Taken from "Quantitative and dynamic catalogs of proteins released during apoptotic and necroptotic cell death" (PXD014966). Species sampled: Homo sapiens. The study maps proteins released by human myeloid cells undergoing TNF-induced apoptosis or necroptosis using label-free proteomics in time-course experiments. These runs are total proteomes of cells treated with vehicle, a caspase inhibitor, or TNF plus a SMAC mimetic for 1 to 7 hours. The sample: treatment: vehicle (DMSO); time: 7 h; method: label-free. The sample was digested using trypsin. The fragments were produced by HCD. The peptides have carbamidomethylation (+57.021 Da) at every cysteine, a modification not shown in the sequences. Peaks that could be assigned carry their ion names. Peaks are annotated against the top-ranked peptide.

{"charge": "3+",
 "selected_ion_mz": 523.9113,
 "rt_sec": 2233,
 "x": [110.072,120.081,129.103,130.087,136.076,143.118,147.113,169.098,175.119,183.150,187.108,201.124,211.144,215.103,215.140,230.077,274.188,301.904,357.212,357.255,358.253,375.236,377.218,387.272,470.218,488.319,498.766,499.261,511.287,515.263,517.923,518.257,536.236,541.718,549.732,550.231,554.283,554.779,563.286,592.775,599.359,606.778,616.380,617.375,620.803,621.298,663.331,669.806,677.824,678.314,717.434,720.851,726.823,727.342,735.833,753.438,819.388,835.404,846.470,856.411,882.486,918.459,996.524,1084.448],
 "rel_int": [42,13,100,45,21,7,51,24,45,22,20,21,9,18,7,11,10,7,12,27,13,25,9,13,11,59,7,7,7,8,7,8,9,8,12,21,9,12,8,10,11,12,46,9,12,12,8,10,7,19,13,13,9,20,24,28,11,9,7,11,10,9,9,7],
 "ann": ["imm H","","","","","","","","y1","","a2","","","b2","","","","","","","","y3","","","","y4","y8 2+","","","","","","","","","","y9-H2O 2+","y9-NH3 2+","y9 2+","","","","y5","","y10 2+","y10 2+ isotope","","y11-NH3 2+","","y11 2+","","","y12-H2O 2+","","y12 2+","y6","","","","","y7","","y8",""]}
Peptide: VDN[+0.9840]DENEHQLSLR (prob. 95%)
Modified residues: deamidation on N3 | Elemental formula: C63H100N20O27 | Calculated monoisotopic mass: 1568.7067 Da | Precursor mass error: +3.4 ppm | Share of listed intensity explained: 39% | Backbone bonds with an ion: 11 of 12 | Source protein: Nucleophosmin (NPM1, P06748) | Protein's organism: Homo sapiens | Observed mass: 1568.712 Da